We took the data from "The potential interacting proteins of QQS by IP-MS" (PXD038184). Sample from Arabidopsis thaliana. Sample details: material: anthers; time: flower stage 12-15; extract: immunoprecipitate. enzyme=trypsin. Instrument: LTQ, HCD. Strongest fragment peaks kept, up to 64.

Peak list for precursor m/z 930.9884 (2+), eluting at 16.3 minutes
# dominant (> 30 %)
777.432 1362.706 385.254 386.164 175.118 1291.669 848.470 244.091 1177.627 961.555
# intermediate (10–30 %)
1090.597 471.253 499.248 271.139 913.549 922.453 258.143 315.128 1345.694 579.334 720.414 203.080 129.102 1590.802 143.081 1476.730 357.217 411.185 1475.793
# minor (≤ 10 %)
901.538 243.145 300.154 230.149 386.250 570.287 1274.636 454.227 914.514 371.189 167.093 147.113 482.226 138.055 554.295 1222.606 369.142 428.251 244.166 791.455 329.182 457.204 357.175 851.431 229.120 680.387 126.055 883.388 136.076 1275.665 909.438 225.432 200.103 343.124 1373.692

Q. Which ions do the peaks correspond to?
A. 777.432 is y6 | 1362.706 is y12 | 385.254 is y3 | 386.164 is b4 | 175.118 is y1 | 1291.669 is y11 | 848.470 is y7 | 244.091 is internal QD | 1177.627 is y10 | 961.555 is y8 | 1090.597 is y9 | 471.253 is a5 | 499.248 is b5 | 271.139 is b3 | 315.128 is internal AQD | 579.334 is y4 | 1590.802 is y14 | 143.081 is b2 | 1475.793 is y13 | 243.145 is a3 | 300.154 is internal DIA | 570.287 is b6 | 1274.636 is y11-NH3 | 482.226 is b5-NH3 | 369.142 is b4-NH3 | 357.175 is internal QDI | 851.431 is y15-NH3++ | 680.387 is y5 | 200.103 is internal AQ

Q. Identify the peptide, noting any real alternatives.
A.
#1 AAQDIANSELAPTH(+57.02)PIR: probable, 90%